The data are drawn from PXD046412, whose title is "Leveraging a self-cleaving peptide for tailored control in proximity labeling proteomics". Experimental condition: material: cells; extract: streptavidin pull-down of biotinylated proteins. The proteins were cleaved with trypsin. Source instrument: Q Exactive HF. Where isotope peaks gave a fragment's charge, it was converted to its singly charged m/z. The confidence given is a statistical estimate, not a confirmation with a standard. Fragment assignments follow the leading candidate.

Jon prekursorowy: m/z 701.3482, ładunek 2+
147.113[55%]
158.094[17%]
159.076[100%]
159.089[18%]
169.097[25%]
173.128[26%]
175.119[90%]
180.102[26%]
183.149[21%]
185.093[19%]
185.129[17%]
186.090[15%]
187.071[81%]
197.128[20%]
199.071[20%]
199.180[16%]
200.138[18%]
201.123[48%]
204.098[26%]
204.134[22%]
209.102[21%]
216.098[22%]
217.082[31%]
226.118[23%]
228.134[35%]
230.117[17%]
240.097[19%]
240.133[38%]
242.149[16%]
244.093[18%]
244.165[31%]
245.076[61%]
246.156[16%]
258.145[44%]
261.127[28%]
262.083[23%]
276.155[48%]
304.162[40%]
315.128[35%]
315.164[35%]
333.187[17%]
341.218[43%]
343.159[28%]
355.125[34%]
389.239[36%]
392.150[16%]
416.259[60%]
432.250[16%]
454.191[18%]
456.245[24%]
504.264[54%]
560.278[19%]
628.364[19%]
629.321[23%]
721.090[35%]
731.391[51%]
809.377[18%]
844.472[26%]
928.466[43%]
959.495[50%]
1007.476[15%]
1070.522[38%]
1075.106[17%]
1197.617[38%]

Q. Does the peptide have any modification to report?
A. No, none.

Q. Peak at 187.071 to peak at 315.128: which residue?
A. The distance between the peaks is 128.057, which fits the residue mass of glutamine (Q), 128.059.

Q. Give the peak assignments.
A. y1 (147.113), y2 (276.155), y3 (389.239), y4 (504.264), y6 (731.391), y7 (844.472), y8 (959.495), b2 (187.071), b3 (315.128), y2-H2O (258.145), y9-NH3 (1070.522), y10-H2O (1197.617), a2 (159.076), int. LNL (341.218), int. DLN (343.159), int. DLNL (456.245)

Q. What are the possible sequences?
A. DAQQDLNLDIEK
How sure: 0.99

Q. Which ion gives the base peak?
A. m/z 159.076 is a2: the first 2 residues (DA), charge 1+, minus CO.

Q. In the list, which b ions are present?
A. b2 and b3.